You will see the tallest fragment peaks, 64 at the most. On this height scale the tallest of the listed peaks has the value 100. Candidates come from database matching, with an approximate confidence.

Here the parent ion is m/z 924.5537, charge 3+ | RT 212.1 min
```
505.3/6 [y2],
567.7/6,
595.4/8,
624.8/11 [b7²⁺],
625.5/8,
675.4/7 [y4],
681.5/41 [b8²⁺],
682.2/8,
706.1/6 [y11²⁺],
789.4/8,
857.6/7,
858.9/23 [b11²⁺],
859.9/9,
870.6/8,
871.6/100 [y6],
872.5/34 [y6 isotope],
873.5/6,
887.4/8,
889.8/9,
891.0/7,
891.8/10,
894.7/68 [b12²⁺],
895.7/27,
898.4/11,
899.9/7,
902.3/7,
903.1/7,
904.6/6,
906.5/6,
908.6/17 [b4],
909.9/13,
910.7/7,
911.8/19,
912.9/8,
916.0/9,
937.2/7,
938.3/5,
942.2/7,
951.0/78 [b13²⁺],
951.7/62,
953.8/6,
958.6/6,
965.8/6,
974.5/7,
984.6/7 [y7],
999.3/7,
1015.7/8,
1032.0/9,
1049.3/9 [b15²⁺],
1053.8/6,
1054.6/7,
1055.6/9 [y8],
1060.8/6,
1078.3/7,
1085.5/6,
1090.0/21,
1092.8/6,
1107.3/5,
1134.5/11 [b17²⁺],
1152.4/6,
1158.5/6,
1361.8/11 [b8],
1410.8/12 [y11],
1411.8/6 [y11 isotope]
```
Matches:
1) [+229.1629]-K[+229.1629]SSFLLNLPEEAIPVAVEK[+229.1629] [0.99]
Modifications: a TMT 6/10/11-plex tag on the N-terminus, a TMT 6/10/11-plex tag on K1 and a TMT 6/10/11-plex tag on K19
Molecular formula: C120[13C]12H218N25[15N]3O35
Mass error: -2.2 ppm
Intensity explained: 51%
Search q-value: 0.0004

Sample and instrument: The sample was obtained from Rattus norvegicus. For digestion, trypsin was used. Tandem mass spectra were obtained on Orbitrap Fusion Lumos by means of CID fragmentation. Fragment tolerance: 0.5 m/z.